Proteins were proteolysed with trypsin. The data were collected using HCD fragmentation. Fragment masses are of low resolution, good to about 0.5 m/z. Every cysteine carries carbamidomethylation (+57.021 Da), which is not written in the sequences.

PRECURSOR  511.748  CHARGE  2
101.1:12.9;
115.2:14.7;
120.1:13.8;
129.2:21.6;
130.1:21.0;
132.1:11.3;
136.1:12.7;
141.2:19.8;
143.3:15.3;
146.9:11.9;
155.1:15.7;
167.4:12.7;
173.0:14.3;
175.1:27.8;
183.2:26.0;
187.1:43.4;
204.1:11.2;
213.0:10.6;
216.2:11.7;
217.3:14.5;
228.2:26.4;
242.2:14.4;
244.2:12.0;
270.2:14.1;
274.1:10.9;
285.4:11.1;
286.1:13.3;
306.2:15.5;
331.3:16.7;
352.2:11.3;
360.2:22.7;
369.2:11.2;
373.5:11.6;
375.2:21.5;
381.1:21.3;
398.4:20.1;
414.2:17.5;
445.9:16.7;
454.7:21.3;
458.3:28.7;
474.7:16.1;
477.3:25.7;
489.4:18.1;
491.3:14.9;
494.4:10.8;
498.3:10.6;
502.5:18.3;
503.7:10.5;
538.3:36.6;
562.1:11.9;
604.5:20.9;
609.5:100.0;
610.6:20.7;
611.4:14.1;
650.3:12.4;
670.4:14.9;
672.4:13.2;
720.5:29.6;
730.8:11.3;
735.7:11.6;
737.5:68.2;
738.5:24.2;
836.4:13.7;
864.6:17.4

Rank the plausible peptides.
ADVQAYAER
Estimated confidence: very high
Other contenders: none in contention

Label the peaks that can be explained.
175.1 = y1, 375.2 = y3, 538.3 = y4, 609.5 = y5, 737.5 = y6, 369.2 = y6++, 836.4 = y7, 187.1 = b2, 414.2 = b4, 136.1 = imm Y, 610.6 = y5 13C, 738.5 = y6 13C

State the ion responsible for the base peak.
For m/z 609.5, the assignment is y5: the last 5 residues (AYAER), charge 1+.